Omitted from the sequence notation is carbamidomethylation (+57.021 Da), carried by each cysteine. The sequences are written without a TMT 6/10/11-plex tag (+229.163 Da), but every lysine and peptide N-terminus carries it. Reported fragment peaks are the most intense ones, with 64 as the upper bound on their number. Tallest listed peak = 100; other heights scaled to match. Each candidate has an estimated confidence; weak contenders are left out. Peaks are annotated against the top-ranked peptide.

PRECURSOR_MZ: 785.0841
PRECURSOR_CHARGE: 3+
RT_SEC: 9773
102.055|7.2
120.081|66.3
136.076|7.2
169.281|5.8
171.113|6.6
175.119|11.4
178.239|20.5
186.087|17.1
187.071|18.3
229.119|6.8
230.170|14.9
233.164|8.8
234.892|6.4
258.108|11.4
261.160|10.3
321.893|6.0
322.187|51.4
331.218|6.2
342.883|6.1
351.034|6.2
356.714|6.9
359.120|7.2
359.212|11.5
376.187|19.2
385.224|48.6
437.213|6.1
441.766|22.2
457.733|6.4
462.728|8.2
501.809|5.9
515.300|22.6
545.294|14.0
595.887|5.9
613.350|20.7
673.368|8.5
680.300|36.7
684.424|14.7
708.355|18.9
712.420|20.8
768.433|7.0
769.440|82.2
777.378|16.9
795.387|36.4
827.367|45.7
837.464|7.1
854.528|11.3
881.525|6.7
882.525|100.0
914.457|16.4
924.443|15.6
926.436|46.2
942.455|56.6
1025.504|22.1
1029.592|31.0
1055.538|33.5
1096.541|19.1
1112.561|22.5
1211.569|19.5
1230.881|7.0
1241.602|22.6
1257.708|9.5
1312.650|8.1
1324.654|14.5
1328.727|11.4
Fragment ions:
175.12,y1
322.19,y2
437.21,y3
680.30,y6
827.37,y7
926.44,y8
1025.50,y9
1096.54,y10
1211.57,y11
1324.65,y12
331.22,b1
613.35,b4
712.42,b5
769.44,b6
882.53,b7
1029.59,b8
1257.71,b10
684.42,a5
854.53,a7
171.11,int. GL
187.07,int. DA
229.12,int. LD
233.16,int. LF-CO
261.16,int. LF
359.12,int. GGED
376.19,int. FLD
102.06,immonium E
120.08,immonium F
230.17,intact tag
Peptide call: TGPQVGLFLDAVVFGGEDFR
Chance of being right: 99%
Other possibilities: none found
Theoretical neutral mass: 2352.2317 Da
Share of listed intensity explained: 58%
Backbone bonds with an ion: 15 of 19
Protein match: Citramalyl-CoA lyase (CLYBL, A0ABI7WN51)
Precursor neutral mass: 2352.230 Da
Residues whose order the peaks leave open: G2-Q4, G15-E17

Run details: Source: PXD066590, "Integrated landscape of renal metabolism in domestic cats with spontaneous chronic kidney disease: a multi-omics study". Derived from Felis catus. The sample: material: kidney medulla. Enzyme used for proteolysis: trypsin. Spectra from Orbitrap Fusion Lumos.